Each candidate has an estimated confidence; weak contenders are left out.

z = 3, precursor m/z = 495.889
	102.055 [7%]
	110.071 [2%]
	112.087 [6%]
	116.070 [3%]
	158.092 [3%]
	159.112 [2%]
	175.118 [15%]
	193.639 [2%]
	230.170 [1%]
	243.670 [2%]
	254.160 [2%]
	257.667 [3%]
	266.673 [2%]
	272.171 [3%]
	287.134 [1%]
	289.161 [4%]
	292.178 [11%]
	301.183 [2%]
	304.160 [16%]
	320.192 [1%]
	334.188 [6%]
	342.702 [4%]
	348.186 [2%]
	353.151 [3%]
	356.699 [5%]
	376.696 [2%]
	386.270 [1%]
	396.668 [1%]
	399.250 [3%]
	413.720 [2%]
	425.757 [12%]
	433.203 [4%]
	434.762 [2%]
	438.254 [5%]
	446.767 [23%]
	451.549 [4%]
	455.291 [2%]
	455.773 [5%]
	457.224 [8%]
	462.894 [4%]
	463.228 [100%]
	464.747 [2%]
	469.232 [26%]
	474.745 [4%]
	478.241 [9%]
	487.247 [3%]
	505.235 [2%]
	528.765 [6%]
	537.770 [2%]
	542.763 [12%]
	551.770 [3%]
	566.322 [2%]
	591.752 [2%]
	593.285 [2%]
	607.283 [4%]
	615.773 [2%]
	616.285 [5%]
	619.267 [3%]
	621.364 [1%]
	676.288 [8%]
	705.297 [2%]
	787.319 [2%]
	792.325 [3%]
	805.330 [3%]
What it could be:
1. [TMT6plex]-RAGS[Phospho]EGGEEER: secure, 99%
PTMs: a TMT 6/10/11-plex tag on the N-terminus and phosphorylation on S4; Formula: C52[13C]4H94N18[15N]O26P; Theoretical neutral mass: 1484.6460 Da; Share of listed intensity explained: 56%; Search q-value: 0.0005; Order not fixed by the main ion series: A2-G3, G7-E8
Peak identities:
m/z 175.118: y1
m/z 304.160: y2
m/z 433.203: y3
m/z 619.267: y5
m/z 676.288: y6
m/z 805.330: y7
m/z 386.270: b1
m/z 193.639: b1++
m/z 257.667: b3++
m/z 591.752: b9++
m/z 158.092: y1-NH3
m/z 287.134: y2-NH3
m/z 787.319: y7-H2O
m/z 292.178: b4-H3PO4++
m/z 356.699: b5-H3PO4++
m/z 413.720: b7-H3PO4++
m/z 478.241: b8-H3PO4++
m/z 542.763: b9-H3PO4++
m/z 607.283: b10-H3PO4++
m/z 463.228: precursor-H3PO4+++
m/z 102.055: immonium E
m/z 112.087: immonium R-NH3
m/z 230.170: tag ion

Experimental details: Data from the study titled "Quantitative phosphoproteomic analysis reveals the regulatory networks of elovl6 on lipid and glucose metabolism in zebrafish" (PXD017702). Derived from Danio rerio. Sample conditions: material: liver; extract: IMAC phosphopeptide enrichment; tmt mix: wild type and elovl6 knockout livers. Digested with trypsin. Note that the data were acquired on Q Exactive Plus with HCD fragmentation.